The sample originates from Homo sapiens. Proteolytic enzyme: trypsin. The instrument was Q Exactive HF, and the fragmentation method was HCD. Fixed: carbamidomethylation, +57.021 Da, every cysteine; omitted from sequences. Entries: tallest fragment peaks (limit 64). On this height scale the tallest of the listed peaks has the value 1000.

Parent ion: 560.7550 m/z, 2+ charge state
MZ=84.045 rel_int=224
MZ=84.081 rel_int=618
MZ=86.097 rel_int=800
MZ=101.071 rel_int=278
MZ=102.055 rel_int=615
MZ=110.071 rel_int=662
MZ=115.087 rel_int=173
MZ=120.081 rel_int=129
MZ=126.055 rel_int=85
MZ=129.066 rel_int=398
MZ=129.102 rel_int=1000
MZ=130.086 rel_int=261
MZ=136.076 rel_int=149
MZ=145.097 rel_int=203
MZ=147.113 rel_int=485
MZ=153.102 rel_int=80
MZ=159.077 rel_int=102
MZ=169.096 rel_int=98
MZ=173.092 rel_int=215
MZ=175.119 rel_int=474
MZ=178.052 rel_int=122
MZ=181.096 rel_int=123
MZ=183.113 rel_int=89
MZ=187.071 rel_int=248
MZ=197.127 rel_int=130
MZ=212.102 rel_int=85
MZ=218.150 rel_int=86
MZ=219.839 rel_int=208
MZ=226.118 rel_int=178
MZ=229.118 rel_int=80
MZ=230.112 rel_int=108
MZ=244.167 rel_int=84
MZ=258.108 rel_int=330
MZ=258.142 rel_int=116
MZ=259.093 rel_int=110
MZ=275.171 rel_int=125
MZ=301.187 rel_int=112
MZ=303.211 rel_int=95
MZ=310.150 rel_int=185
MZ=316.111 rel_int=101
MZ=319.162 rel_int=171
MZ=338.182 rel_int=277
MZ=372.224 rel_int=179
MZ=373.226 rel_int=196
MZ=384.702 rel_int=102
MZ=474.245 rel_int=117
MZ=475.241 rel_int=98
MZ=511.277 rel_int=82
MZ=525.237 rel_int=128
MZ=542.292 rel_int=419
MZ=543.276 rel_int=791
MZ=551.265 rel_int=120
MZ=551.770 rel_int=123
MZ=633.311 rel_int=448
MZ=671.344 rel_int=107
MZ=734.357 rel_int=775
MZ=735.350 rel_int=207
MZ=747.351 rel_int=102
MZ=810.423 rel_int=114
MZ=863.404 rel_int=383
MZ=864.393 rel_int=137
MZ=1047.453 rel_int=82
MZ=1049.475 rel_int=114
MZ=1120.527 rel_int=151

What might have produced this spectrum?
AGEETASHYR
Match probability: 0.99
Alternative assignments: none

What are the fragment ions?
84.045 [imm E-H2O]; 101.071 [a2+]; 102.055 [imm E]; 110.071 [imm H]; 129.066 [b2+]; 136.076 [imm Y]; 175.119 [y1+]; 230.112 [a3+]; 258.108 [b3+]; 316.111 [int(GEE)]; 338.182 [y2+]; 475.241 [y3+]; 525.237 [y9++]; 633.311 [y5+]; 734.357 [y6+]; 863.404 [y7+]

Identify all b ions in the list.
b2 and b3.

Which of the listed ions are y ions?
y1, y2, y3, y5, y6, y7 and y9.

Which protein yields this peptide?
Neurochondrin (NCDN, Q9UBB6), residues 709 to 718.